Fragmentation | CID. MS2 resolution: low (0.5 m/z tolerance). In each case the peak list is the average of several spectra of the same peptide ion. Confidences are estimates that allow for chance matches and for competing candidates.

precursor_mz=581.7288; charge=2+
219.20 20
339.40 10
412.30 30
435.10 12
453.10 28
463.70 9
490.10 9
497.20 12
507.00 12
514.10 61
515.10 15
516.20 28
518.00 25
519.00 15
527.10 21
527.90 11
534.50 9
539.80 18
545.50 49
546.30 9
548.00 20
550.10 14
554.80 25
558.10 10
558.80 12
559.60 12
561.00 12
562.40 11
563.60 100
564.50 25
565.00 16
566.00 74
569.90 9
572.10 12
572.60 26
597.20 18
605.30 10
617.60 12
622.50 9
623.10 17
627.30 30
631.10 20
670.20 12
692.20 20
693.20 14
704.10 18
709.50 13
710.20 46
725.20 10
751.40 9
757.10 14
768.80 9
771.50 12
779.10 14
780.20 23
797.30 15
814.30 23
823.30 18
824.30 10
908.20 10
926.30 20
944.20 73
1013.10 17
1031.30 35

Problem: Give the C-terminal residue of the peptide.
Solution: Leucine or isoleucine, symbol L/I.

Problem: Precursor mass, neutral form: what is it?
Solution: 1161.443 Da, i.e. (m/z − 1.00728) × 2.

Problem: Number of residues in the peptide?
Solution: 11 residues long.

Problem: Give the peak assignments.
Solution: {"y2 +SI": 219.20, "y4 +SF": 453.10, "y6 +GS": 597.20, "y7 +C[Carbamidomethyl]": 757.10, "y8 +G": 814.30, "b5": 566.00, "b6 +G": 623.10, "b7 +S": 710.20, "b8 +S": 797.30, "b9 +F": 944.20, "b10 +S": 1031.30, "b7-H2O": 692.20, "b8-H2O": 779.10, "b9-H2O": 926.30, "precursor-H2O^2": 572.60}

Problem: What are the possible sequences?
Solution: STC[Carbamidomethyl]GC[Carbamidomethyl]GSSFSI
Confidence: 0.99

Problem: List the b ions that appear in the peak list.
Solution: b5, b6, b7, b8, b9 and b10.

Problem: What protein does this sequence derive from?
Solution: Iron-sulfur cluster insertion protein ErpA (erpA, P0ACC3), residues 104 to 114.

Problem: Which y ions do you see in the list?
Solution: y2, y4, y6, y7 and y8.